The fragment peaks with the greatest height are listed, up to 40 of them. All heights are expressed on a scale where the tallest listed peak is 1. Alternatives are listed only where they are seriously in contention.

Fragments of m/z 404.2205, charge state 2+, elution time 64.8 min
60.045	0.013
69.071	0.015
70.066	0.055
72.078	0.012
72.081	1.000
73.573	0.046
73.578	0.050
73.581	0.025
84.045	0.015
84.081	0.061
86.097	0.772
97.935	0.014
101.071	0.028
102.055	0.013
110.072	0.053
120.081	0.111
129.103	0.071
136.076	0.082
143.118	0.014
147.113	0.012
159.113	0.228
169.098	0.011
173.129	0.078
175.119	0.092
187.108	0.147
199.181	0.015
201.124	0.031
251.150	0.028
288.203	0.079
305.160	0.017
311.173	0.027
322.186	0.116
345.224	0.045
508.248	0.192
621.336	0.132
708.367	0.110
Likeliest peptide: VSLGEFR (99%)
Error: -2.7 ppm | Intensity explained: 82% | Cleavages seen: 5 of 6 | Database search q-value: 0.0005
Fragment assignments: 60.045 Imm-S, 72.081 Imm-V, 84.045 Imm-E-H2O, 86.097 Imm-L/I, 102.055 Imm-E, 120.081 Imm-F, 159.113 a2, 169.098 b2-H2O, 173.129 internal SL-CO, 175.119 y1, 187.108 b2, 201.124 internal SL, 305.160 y2-NH3, 311.173 y5^2, 322.186 y2, 508.248 y4, 621.336 y5, 708.367 y6

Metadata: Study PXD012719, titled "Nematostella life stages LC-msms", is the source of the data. Organism: Nematostella vectensis. Proteins were cut into peptides with trypsin. How were the spectra acquired? On Q Exactive, using HCD.